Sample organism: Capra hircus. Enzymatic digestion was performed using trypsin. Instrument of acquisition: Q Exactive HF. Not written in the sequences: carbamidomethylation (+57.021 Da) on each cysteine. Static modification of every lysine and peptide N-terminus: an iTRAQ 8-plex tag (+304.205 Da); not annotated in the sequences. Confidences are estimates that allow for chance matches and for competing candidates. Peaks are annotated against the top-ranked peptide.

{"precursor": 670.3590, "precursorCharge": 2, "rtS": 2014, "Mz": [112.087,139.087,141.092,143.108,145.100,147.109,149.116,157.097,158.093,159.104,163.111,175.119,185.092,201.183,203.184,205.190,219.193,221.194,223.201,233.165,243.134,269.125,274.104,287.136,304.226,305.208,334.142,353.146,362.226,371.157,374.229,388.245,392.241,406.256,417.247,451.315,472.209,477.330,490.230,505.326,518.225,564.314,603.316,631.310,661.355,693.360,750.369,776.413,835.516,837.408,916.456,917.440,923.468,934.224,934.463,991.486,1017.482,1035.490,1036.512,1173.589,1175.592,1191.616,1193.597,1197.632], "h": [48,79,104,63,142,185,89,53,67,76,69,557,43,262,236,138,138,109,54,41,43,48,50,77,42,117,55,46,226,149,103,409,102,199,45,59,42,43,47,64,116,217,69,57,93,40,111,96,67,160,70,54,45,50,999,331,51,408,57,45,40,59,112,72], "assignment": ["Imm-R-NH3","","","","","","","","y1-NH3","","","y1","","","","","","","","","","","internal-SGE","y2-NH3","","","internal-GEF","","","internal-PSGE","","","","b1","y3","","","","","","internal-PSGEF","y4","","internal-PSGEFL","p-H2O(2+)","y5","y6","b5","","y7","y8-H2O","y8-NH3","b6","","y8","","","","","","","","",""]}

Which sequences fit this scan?
TPSGEFLER
ID confidence: 0.99

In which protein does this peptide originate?
FAS-associated factor 1 (FAF1, A0A452FTM4), residues 605 to 613; number of other genes with the same peptide: 5.

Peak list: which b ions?
b1, b5 and b6.

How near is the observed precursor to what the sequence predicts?
Using the theoretical m/z of 670.3616, one obtains an error of -3.9 ppm.

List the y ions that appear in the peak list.
y1, y3, y4, y5, y6, y7 and y8.